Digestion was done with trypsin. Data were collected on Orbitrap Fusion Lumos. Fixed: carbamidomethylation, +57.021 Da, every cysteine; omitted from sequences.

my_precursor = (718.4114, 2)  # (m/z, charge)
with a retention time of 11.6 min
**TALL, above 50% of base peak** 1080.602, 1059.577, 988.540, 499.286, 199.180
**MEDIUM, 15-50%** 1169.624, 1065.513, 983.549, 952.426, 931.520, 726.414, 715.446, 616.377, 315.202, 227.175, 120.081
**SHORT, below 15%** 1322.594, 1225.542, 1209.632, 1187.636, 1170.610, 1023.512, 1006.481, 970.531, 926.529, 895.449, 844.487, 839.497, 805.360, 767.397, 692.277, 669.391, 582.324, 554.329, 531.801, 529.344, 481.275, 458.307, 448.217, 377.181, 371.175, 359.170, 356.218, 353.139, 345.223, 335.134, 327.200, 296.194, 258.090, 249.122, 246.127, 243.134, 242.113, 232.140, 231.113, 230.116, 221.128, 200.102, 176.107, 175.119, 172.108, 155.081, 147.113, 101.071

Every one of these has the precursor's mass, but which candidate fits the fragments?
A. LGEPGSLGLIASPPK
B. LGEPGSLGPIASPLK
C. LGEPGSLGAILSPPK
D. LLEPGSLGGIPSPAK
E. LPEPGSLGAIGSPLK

Candidate D. Matched b and y ions stand at 2 for A, 1 for B, 1 for C, 11 for D and 1 for E.

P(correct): 0.99
Fragment assignments: 147.113 = y1+, 155.081 = PG internal, 199.180 = a2+, 227.175 = b2+, 242.113 = PGS internal, 243.134 = LE internal, 315.202 = y3+, 356.218 = b3+, 481.275 = y5-H2O+, 499.286 = y5+, 531.801 = y12-H2O++, 669.391 = y7+, 726.414 = y8+, 839.497 = y9+, 926.529 = y10+, 983.549 = y11+, 1080.602 = y12+